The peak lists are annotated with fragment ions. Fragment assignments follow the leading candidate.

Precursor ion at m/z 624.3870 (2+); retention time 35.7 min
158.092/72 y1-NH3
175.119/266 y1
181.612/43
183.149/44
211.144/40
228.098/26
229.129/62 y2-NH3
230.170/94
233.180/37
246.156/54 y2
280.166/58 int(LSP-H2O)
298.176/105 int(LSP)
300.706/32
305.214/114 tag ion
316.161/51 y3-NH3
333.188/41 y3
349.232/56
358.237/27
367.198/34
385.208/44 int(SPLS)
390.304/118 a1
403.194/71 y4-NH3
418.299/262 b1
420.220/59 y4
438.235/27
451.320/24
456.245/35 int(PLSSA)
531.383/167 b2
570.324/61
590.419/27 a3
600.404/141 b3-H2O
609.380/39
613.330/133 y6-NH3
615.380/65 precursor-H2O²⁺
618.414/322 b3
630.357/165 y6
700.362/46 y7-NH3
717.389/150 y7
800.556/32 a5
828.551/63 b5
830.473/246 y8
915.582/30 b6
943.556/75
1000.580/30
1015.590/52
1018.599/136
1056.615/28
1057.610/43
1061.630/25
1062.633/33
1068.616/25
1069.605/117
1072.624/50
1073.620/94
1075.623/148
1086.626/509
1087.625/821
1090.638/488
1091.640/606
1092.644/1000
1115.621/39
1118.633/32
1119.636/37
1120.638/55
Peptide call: (+304.21)-LLSPLSSAR (99%)
Calculated monoisotopic mass: 1246.7570 Da | Matched intensity: 37% | Backbone bonds with an ion: 7 of 8 | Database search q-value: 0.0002 | Protein match: Isoform 2 of Ribonucleoprotein PTB-binding 1 (RAVER1, Q8IY67-2) | Location: 565-573 | Taxon: Homo sapiens | Measured neutral mass: 1246.759 Da | Residues whose order the peaks leave open: P4-L5

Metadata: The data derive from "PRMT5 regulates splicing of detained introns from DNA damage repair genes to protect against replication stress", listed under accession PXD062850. Origin (species): Homo sapiens. The sample: material: Merkel cell carcinoma cells. Protein digestion was performed with trypsin. Fragmentation by HCD; spectra measured on Orbitrap Eclipse.